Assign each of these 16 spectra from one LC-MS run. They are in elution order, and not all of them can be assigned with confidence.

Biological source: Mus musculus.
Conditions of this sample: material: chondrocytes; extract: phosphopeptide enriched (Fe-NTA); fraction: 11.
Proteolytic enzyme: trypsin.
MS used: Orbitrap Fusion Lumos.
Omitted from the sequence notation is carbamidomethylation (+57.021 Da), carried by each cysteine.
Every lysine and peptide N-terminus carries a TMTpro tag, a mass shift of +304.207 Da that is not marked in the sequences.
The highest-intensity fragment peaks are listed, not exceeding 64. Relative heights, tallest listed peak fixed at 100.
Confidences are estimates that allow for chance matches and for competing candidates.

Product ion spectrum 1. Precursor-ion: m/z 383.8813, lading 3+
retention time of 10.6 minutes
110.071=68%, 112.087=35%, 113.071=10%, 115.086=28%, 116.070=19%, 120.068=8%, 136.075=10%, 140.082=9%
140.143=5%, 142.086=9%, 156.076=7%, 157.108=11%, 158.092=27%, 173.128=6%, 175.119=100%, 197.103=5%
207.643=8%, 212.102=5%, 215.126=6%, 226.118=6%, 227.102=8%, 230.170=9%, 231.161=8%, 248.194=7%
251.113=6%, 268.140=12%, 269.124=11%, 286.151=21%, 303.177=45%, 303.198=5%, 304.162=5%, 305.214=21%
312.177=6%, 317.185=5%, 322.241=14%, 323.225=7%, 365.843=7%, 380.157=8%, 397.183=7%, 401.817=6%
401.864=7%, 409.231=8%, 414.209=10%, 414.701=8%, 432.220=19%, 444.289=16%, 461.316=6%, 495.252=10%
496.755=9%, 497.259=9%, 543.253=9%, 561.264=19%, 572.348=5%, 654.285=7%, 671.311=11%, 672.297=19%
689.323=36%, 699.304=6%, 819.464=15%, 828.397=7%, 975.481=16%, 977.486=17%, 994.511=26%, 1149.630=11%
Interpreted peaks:
175.119 → y1 +R
304.162 → y2 +E
561.264 → y4 +QE
689.323 → y6 +GA
461.316 → b1 +R
231.161 → b1^2
157.108 → y1-18
158.092 → y1-17
286.151 → y2-18
543.253 → y4-18
671.311 → y6-18
672.297 → y6-17
572.348 → b3-17
1149.630 → parent
112.087 → immonium R-17
305.214 → intact tag
Best match: RGAQEER
Probability correct: 0.50
Close rivals: none in contention

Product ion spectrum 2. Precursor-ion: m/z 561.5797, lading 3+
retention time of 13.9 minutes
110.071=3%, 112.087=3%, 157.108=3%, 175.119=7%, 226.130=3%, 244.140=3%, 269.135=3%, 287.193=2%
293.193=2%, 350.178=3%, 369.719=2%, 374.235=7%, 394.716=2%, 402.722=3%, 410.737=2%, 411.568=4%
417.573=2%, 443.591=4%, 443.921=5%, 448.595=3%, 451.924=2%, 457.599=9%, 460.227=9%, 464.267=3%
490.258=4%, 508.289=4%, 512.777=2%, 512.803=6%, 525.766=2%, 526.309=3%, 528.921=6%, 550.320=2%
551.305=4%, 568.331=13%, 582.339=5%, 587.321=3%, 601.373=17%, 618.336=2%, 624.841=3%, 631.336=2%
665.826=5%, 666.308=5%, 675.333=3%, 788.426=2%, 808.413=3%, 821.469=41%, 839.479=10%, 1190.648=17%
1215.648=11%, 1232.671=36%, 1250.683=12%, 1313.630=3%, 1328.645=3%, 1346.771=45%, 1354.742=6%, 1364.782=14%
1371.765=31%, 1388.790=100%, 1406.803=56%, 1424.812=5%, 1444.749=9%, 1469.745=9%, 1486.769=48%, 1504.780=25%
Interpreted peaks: no assignments
Best match: not identified

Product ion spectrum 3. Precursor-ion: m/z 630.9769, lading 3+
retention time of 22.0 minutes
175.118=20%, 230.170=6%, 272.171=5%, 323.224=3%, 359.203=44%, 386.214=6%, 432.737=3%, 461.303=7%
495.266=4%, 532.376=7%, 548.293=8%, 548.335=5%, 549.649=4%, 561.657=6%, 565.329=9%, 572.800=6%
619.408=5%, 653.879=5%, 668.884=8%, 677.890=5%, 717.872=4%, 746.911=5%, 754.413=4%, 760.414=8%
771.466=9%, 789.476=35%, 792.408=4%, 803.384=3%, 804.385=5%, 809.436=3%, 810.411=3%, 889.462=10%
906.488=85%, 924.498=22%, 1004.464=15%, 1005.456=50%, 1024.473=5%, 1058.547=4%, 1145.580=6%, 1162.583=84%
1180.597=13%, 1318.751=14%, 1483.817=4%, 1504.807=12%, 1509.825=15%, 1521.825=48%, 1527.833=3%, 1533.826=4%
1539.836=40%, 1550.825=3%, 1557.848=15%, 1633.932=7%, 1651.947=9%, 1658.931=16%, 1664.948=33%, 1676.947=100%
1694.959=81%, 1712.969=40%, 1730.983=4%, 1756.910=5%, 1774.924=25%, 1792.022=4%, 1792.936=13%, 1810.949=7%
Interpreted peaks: no assignments
Best match: no peptide assigned

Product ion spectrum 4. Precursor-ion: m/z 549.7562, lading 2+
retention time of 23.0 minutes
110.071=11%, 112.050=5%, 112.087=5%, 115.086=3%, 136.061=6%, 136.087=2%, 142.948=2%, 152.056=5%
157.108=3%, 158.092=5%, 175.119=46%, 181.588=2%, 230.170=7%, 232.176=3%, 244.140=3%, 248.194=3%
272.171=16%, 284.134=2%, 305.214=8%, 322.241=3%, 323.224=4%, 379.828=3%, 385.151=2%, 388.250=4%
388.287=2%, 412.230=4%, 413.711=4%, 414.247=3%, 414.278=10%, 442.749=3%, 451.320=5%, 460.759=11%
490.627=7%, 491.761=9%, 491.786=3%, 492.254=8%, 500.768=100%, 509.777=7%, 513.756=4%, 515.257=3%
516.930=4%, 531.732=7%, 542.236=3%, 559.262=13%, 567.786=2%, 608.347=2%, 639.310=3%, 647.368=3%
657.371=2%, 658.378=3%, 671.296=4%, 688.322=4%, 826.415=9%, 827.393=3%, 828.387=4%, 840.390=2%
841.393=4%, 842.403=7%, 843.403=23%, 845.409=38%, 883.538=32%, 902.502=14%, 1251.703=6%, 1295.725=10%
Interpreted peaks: no assignments
Best match: no reliable match

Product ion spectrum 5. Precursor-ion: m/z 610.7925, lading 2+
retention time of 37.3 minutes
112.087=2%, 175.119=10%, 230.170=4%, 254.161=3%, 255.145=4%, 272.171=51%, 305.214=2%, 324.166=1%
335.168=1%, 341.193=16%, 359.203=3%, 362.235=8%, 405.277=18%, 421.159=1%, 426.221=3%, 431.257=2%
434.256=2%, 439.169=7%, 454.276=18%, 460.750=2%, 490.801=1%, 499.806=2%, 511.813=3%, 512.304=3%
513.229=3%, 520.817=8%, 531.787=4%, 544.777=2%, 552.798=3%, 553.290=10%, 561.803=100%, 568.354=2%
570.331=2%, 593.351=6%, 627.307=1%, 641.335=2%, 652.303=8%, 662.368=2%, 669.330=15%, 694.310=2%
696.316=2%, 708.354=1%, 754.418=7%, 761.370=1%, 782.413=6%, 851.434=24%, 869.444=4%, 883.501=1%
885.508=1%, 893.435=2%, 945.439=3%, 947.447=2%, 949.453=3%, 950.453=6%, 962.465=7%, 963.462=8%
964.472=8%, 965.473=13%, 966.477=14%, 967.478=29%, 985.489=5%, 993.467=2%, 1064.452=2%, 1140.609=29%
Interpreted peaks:
175.119 → y1 +R
272.171 → y2 +P
439.169 → y3 +S[+79.9663]
782.413 → b4
254.161 → y2-18
255.145 → y2-17
341.193 → y3-98
421.159 → y3-18
851.434 → b5-98
426.221 → b5-98^2
754.418 → a4
561.803 → parent-98^2
112.087 → immonium R-17
305.214 → intact tag
Best match: M[+15.9949]SRSS[+79.9663]PR
Probability correct: 0.40
Close rivals: none in contention

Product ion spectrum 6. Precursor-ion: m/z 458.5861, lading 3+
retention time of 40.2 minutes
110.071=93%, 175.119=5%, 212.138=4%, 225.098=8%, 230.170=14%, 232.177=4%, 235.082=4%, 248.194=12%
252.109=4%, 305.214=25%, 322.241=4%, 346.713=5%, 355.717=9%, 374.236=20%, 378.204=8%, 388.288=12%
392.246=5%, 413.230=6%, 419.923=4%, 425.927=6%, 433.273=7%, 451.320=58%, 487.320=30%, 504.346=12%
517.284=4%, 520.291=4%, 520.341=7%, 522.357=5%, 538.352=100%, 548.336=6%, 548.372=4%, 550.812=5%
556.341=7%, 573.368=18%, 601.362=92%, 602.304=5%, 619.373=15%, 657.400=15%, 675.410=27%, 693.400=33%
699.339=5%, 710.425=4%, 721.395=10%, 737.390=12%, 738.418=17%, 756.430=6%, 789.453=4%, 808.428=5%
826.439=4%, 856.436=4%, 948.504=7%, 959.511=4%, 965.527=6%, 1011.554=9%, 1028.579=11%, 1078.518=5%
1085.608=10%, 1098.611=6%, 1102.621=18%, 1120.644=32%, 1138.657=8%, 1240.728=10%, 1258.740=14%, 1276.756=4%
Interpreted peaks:
451.320 → y1 +K
538.352 → y2 +S
675.410 → y3 +H
433.273 → b2 +AG
699.339 → b4 +S[+79.9663]V
520.341 → y2-18
657.400 → y3-18
601.362 → b4-98
738.418 → b5-98
413.230 → b6-98^2
425.927 → parent-98^3
225.098 → internal-HS
110.071 → immonium H
305.214 → intact tag
Best match: AGS[+79.9663]VHSK
Probability correct: 0.70
Close rivals: none in contention

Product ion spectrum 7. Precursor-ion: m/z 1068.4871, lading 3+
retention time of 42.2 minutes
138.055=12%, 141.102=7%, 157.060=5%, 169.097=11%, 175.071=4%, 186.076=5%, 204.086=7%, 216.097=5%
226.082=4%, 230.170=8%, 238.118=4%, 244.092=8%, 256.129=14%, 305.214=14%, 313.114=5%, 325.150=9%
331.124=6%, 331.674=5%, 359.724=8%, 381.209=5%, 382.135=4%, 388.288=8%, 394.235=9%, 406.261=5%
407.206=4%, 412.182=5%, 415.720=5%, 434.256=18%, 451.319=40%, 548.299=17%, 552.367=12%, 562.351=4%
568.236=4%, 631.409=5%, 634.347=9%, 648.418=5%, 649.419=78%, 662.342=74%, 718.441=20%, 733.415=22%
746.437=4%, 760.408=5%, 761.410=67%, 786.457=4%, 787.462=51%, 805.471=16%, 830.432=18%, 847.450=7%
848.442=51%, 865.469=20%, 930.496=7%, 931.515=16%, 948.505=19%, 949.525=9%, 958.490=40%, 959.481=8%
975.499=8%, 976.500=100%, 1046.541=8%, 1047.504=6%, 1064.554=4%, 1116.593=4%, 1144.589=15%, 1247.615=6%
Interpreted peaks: no assignments
Best match: unidentified

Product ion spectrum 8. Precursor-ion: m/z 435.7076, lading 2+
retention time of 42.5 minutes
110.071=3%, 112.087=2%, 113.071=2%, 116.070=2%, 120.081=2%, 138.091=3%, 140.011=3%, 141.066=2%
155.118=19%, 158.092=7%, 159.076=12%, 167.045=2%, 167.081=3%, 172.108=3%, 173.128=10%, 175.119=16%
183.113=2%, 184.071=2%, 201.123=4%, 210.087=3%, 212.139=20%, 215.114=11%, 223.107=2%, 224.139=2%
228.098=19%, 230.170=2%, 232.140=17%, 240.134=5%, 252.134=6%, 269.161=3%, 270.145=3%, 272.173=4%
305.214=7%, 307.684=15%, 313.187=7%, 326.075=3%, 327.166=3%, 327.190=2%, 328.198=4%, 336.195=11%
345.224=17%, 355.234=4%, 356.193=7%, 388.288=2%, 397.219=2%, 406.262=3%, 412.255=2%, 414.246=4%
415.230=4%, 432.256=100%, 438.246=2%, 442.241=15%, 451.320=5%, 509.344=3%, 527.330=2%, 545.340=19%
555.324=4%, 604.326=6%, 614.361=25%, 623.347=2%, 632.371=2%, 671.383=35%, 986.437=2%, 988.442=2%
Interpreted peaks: no assignments
Best match: unidentified

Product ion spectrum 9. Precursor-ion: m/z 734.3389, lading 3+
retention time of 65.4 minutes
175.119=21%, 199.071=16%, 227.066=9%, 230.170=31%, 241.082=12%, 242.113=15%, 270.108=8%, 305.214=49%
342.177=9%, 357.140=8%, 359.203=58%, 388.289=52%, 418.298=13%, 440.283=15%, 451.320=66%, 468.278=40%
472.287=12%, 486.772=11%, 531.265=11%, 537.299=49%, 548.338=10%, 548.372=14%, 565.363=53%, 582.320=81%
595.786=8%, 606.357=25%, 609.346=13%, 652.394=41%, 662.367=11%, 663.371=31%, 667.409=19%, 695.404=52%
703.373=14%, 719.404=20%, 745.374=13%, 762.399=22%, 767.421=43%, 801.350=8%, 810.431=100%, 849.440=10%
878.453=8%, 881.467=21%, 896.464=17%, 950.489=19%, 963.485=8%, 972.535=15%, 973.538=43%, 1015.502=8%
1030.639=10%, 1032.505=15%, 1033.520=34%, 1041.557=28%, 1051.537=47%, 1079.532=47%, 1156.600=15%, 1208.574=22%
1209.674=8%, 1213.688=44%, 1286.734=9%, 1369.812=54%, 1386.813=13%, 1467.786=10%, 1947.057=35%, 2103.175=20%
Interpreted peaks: no assignments
Best match: unassigned

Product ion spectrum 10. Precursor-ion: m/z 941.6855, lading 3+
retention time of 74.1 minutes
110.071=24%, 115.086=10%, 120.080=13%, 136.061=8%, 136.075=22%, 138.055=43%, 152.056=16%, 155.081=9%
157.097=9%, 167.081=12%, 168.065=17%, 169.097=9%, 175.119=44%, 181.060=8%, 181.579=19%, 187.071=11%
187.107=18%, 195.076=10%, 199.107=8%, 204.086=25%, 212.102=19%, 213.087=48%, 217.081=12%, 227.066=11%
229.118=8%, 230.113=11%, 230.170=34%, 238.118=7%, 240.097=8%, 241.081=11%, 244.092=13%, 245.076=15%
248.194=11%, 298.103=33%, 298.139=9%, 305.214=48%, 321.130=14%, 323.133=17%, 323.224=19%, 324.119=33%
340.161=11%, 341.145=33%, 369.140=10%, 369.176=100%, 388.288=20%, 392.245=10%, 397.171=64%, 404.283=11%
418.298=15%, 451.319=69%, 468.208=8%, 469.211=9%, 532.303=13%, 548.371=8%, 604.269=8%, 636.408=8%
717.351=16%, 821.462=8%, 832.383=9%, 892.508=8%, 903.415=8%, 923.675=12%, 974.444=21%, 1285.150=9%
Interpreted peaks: no assignments
Best match: no peptide assigned

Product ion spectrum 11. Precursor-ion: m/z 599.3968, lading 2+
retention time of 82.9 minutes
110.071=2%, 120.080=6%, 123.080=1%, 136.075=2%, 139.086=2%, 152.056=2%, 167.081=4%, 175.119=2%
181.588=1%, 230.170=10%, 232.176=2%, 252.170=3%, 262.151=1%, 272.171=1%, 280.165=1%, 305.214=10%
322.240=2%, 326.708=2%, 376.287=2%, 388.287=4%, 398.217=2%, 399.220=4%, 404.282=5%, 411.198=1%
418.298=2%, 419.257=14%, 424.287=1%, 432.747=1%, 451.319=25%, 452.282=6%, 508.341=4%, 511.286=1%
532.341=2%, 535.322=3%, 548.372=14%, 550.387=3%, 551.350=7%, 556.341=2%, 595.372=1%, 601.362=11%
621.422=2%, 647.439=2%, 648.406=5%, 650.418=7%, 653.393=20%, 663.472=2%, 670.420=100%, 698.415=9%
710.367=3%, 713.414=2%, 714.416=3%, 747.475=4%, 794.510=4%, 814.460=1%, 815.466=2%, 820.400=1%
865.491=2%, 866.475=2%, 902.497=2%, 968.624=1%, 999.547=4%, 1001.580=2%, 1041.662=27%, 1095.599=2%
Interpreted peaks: no assignments
Best match: no peptide assigned

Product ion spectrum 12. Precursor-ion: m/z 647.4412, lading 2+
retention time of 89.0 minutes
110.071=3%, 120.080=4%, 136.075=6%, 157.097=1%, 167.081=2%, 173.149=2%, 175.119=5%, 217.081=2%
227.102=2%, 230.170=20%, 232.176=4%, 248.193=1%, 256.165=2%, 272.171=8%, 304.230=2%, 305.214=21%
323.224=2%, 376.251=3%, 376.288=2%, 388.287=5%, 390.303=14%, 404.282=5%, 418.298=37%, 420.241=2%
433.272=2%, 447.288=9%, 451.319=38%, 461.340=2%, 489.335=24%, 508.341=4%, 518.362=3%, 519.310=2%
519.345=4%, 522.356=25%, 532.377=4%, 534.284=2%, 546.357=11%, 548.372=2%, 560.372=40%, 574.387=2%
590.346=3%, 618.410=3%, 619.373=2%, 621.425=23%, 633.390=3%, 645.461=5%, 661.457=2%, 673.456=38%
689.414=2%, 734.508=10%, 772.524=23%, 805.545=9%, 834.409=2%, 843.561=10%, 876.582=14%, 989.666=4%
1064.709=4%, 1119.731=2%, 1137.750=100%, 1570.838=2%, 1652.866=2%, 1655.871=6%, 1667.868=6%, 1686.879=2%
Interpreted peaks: no assignments
Best match: not identified

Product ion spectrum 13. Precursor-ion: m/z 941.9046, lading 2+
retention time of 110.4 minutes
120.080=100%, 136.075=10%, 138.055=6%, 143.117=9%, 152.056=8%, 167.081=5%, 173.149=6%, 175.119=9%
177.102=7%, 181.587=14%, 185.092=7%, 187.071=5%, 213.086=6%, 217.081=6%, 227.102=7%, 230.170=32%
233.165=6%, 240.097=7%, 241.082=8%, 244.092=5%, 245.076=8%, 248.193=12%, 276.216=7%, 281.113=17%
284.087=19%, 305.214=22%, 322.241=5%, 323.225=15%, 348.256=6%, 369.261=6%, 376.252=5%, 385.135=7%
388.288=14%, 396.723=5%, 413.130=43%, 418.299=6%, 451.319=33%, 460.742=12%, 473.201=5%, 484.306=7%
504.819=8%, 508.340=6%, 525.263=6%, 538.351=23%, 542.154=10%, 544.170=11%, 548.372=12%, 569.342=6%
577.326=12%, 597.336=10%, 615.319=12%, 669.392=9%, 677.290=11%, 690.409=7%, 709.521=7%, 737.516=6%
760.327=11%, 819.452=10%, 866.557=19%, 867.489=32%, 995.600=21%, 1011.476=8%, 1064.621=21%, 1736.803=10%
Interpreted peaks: no assignments
Best match: no reliable match

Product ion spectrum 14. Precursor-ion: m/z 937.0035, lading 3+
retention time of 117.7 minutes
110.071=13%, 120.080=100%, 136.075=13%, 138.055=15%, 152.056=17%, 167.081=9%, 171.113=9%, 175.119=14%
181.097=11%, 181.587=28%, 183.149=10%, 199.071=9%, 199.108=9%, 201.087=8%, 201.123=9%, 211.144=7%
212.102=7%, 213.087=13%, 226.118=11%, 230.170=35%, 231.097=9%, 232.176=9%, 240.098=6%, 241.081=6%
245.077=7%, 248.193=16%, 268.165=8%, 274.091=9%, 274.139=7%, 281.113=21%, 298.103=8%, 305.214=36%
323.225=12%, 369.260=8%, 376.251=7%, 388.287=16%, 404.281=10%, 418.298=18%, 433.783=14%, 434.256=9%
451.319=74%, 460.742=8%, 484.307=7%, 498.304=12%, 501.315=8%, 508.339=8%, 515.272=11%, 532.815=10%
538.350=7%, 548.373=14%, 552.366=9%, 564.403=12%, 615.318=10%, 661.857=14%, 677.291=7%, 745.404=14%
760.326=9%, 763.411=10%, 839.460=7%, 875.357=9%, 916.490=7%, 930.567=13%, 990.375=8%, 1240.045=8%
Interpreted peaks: no assignments
Best match: no reliable match

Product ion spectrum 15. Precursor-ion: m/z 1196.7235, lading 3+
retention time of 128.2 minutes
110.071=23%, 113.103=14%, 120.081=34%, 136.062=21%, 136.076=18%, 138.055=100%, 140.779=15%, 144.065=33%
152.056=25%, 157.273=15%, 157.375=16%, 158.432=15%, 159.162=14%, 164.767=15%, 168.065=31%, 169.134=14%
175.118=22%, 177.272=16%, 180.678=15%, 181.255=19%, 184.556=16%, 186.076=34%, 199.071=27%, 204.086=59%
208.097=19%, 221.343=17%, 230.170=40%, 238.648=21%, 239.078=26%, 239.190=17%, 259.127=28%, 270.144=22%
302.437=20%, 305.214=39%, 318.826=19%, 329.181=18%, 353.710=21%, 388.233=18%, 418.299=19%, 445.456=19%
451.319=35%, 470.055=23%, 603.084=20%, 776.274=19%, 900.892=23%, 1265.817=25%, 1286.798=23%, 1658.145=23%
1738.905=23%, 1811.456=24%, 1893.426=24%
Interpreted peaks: no assignments
Best match: unassigned

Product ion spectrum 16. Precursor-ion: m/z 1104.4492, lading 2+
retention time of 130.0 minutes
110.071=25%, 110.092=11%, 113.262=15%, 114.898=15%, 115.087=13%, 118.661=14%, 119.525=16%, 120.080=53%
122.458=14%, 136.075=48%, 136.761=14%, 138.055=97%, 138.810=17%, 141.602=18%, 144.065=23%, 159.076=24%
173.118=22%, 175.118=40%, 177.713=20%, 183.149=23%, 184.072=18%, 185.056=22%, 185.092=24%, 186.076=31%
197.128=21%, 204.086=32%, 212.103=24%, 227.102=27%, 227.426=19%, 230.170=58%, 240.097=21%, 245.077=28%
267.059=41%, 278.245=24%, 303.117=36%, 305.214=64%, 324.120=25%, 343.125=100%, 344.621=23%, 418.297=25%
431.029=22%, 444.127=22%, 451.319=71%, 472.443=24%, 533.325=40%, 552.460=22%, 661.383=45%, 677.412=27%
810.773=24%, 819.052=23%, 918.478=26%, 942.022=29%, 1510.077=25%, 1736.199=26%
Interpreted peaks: no assignments
Best match: unknown